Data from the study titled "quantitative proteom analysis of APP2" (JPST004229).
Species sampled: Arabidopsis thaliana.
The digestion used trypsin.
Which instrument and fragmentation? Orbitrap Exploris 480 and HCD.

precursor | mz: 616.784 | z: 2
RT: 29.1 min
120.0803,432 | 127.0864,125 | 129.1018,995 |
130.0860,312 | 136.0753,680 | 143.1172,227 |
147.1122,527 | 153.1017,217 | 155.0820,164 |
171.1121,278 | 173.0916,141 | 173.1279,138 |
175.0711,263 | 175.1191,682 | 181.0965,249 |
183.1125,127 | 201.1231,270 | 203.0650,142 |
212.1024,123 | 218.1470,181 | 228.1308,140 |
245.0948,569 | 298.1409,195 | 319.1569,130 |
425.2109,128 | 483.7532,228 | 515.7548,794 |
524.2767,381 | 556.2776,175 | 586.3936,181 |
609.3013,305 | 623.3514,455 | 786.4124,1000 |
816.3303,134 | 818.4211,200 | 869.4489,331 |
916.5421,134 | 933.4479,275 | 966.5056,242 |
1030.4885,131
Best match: SDPM(ox)YVVYSR 0.99
Formula: C54H81N13O18S | Theoretical neutral mass: 1231.5543 Da | Share of listed intensity explained: 46% | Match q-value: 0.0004 | Precursor neutral mass: 1231.553 Da
Assignments: 175.1191 -> y1, 425.2109 -> y3, 524.2767 -> y4, 623.3514 -> y5, 786.4124 -> y6, 933.4479 -> y7, 1030.4885 -> y8, 515.7548 -> y8²⁺, 203.0650 -> b2, 869.4489 -> y7-CH4SO, 966.5056 -> y8-CH4SO, 483.7532 -> y8-CH4SO²⁺, 175.0711 -> a2, 136.0753 -> imm(Y)